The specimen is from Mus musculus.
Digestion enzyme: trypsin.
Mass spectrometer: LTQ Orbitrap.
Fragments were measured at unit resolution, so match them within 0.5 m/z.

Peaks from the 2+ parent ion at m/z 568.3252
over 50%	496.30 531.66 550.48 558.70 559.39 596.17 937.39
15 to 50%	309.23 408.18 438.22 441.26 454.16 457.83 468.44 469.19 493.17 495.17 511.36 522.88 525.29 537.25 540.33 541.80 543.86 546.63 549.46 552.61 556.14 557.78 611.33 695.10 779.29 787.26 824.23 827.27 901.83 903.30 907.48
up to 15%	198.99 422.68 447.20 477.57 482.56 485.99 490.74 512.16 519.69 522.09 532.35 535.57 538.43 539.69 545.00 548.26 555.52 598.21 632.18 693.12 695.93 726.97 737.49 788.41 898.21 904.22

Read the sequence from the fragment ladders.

Converting the precursor at m/z 568.3252 (2+) to neutral mass gives 1134.636 Da.

y ladder, read from the C-terminal end, beginning with water plus a proton (19.018):
y 309.23: +290.21 = an unassigned stretch
y 438.22: +128.99 = E
y 525.29: +87.07 = S
y 596.17: +70.88 = A
y 695.10: +98.93 = V
y 824.23: +129.13 = E
y 937.39: +113.16 = L/I
How far from the last y ion to MH+? 198.25 = possibly P + T, or V + V

b ladder (N-terminus first), start = proton (1.007):
b2 198.99: +197.98 = possibly P + T, or V + V
b4 441.26: +242.27 = possibly E + L/I, or K/Q + N
b5 540.33: +99.07 = V
b6 611.33: +71.00 = A
b8 827.27: +215.94 = possibly D + T, or E + S
End of the b ladder to MH+ - H2O: 290.36 = an unassigned stretch

Partial sequence: [197.98 Da]LEVASE[290.21 Da]. L is written for L/I.

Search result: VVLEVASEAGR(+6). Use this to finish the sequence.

197.98: VV, 198.137 by calculation
290.21: AGR(+6), 290.180 by calculation
Total: 1134.634 Da calculated, 1134.636 Da from the precursor.

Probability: 99%
Peak annotations: 559.39 (precursor-18^2) | 937.39 (y9) | 596.17 (y6) | 525.29 (y5) | 824.23 (y8) | 695.10 (y7) | 438.22 (y4) | 827.27 (b8) | 611.33 (b6) | 309.23 (y3) | 540.33 (b5) | 441.26 (b4) | 469.19 (y9^2) | 695.93 (y7+i) | 198.99 (b2)